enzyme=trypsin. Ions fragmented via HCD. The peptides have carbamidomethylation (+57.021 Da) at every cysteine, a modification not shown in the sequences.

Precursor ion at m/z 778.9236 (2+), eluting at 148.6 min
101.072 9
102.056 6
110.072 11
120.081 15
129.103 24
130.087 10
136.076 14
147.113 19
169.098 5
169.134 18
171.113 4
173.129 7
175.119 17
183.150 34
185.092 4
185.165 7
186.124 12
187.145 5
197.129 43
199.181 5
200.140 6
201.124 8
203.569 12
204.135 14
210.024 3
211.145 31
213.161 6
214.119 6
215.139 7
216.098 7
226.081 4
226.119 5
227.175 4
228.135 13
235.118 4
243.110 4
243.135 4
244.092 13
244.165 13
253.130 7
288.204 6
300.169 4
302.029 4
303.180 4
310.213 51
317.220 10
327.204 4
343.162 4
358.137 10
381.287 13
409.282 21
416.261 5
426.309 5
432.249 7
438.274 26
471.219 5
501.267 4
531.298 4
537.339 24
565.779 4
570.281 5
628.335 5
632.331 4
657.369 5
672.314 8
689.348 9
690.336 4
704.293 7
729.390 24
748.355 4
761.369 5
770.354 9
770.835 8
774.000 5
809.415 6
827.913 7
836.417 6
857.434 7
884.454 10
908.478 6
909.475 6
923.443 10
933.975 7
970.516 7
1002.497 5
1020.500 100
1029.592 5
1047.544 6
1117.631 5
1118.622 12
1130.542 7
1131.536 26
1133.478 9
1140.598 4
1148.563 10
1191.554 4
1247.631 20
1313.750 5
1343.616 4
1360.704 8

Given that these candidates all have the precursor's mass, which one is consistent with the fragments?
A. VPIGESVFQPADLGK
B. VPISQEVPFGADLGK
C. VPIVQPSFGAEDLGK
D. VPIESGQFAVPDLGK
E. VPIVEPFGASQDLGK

It's C: VPIVQPSFGAEDLGK. Matched b and y ions per candidate: 9 for A, 9 for B, 17 for C, 9 for D and 11 for E.

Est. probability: 99%
Interpreted peaks: 101.072: imm. Q, 102.056: imm. E, 120.081: imm. F, 129.103: y1-H2O, 130.087: y1-NH3, 147.113: y1, 169.134: a2, 171.113: internal LG, 183.150: internal PI-CO, 185.092: internal PS, 185.165: internal IV-CO, 186.124: y2-H2O, 197.129: b2, 200.140: internal VQ-CO, 204.135: y2, 211.145: internal PI, 213.161: internal IV, 226.119: internal QP, 228.135: internal VQ, 310.213: b3, 317.220: y3, 381.287: a4, 409.282: b4, 432.249: y4, 438.274: internal PIVQ, 537.339: b5, 565.779: y11-H2O++, 632.331: y6, 672.314: y7-NH3, 689.348: y7, 729.390: y14++, 836.417: y8, 923.443: y9, 1002.497: y10-H2O, 1020.500: y10, 1130.542: y11-H2O, 1131.536: y11-NH3, 1148.563: y11, 1247.631: y12, 1360.704: y13